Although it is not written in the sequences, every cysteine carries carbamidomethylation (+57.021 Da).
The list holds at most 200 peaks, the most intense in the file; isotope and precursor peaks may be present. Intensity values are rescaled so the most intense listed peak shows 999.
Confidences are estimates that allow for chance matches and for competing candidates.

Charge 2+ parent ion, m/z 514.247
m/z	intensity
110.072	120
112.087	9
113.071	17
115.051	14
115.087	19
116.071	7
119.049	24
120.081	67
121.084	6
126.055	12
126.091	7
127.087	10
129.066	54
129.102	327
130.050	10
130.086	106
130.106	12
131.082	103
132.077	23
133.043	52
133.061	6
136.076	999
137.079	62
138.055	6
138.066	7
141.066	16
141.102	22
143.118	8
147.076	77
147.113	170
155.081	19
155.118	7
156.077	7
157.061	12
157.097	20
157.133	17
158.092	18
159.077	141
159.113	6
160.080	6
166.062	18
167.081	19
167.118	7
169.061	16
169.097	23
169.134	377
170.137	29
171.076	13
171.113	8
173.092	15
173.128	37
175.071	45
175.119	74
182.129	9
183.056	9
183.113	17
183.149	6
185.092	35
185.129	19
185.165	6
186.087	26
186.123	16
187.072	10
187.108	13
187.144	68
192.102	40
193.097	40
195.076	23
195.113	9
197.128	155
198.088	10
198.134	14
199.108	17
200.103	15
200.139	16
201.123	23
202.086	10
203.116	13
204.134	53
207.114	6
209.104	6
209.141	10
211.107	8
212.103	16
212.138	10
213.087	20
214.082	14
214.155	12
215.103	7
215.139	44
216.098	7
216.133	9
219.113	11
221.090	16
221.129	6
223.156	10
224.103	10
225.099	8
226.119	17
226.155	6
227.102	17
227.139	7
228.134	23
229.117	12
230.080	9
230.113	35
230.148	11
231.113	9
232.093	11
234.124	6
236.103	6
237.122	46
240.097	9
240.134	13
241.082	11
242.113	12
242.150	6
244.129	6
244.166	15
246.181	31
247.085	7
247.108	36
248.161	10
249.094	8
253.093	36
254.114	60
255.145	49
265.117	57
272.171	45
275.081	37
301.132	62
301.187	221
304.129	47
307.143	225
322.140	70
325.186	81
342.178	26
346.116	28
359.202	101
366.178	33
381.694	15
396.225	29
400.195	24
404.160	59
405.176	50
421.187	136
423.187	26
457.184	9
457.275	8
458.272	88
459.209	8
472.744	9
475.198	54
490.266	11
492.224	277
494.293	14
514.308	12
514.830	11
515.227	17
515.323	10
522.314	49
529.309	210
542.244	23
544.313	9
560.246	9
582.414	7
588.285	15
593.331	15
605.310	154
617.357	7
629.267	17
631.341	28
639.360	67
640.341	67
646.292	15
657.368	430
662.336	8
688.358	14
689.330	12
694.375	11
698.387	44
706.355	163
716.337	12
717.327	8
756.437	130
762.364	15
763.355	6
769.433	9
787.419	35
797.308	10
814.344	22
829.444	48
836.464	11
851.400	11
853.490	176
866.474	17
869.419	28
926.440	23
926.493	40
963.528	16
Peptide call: TGYTIANCK
How sure: very high, 99%
Modifications: only the fixed ones
Chemical formula: C43H70N12O15S
Intensity explained: 39%
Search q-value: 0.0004
Precursor neutral mass: 1026.479 Da
Matched peaks:
y1	147.11
y2	307.14
y3	421.19
y4	492.22
y5	605.31
y6	706.36
y7	869.42
y8	926.44
b2	159.08
b3	322.14
b4	423.19
y1-H2O	129.10
y1-NH3	130.09
y3-NH3	404.16
y4-NH3	475.20
y5-NH3	588.29
y6-NH3	689.33
y7-H2O	851.40
b2-H2O	141.07
b3-H2O	304.13
b4-H2O	405.18
a2	131.08
internal-ANC	346.12
imm(C(cam))	133.04
imm(Y)	136.08
y1-H2O isotope	130.11
imm(Y) isotope	137.08
b2 isotope	160.08

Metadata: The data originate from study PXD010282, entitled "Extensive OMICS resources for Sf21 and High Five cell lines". Species listed for the study: Spodoptera frugiperda and Trichoplusia ni. Conditions of this sample: strain: Sf21; material: cells; extract: tryptic peptides, high pH reversed-phase prefractionated; method: MaxQuant Andromeda peak list, HCD FTMS. The digesting enzyme was trypsin. These are deconvoluted peaks, so an ion of higher charge, the precursor included, can appear at its 1+ m/z.